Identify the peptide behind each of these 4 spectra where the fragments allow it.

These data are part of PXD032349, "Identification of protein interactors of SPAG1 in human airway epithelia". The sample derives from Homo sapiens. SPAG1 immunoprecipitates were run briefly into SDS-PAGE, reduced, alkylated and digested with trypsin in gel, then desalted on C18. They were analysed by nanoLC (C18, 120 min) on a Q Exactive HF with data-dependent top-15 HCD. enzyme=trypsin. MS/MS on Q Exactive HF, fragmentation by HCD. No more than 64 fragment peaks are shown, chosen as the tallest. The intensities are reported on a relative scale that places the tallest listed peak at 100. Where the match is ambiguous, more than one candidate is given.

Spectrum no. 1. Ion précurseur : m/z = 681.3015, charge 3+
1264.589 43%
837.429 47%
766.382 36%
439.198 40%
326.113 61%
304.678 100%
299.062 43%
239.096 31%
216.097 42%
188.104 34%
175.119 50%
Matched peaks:
- y(1), 175.119
- a(2), 188.104
- b(2), 216.097
- y(2), 326.113
- y(3), 439.198
- y(6), 766.382
- y(7), 837.429
- y(11), 1264.589
Best match: NTDQATM(+15.99)PDNTAAQKLC(+47.98)R
Confidence: 40%
Next best: n/a

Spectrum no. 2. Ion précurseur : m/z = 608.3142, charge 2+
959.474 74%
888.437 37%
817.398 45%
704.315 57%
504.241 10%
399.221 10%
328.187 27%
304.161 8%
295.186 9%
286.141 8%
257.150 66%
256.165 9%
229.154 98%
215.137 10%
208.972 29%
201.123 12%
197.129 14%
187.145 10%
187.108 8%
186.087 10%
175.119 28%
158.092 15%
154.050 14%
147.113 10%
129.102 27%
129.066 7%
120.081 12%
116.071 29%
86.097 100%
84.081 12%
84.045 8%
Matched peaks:
- imm. E-18, 84.045
- imm. L/I, 86.097
- y(1)-17, 158.092
- y(1), 175.119
- a(2), 229.154
- int AAI, 256.165
- b(2), 257.150
- int E(+14.02)AA, 286.141
- y(2), 304.161
- b(3), 328.187
- b(4), 399.221
- y(4), 504.241
- y(6), 704.315
- y(7), 817.398
- y(8), 888.437
- y(9), 959.474
Best match: LE(+14.02)AAIAEAEER
Confidence: 90%
Next best: n/a
Calculated mass: 1214.6143 Da
Share of listed intensity explained: 74%
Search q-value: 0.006
Species: Homo sapiens

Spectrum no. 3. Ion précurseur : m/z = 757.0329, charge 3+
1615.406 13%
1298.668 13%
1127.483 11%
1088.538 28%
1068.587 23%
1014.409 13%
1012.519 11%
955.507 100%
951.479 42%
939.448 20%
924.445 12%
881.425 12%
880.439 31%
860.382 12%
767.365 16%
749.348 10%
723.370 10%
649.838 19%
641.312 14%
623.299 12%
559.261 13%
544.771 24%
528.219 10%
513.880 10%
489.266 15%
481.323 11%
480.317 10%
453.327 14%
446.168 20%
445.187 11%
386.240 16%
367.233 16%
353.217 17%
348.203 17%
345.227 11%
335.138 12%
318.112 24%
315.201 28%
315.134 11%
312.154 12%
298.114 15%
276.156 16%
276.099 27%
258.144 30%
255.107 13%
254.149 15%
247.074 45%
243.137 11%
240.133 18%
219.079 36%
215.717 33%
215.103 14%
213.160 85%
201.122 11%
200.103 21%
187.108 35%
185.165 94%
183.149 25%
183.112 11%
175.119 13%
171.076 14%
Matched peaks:
- y(2)-18, 258.144
- y(2), 276.156
- y(4), 489.266
- y(9)^2, 544.771
- y(11)^2, 649.838
- y(6)-18, 749.348
- y(6), 767.365
- y(7), 880.439
- y(8), 951.479
- y(9), 1088.538
- y(11), 1298.668
Best match: YHHC(+57.02)RDVPLHALYDNVEK as its M+3 isotope
Confidence: 90%
Next best: n/a
Calculated mass: 2265.0749 Da
Share of listed intensity explained: 19%
Species: Homo sapiens

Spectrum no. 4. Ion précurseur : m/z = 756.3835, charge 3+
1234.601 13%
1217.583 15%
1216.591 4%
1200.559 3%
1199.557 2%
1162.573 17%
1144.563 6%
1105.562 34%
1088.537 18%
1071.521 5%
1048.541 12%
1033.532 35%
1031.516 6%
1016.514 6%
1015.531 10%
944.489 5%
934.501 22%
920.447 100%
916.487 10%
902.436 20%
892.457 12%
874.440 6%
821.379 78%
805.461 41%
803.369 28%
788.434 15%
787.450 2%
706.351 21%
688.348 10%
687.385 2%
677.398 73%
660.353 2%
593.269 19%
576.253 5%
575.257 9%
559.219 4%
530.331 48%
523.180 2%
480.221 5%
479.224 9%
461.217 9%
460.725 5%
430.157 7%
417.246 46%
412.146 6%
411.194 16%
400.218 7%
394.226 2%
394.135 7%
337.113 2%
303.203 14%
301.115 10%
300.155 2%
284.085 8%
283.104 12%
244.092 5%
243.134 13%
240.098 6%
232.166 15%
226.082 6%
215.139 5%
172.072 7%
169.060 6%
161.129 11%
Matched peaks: no assignments
Best match: none found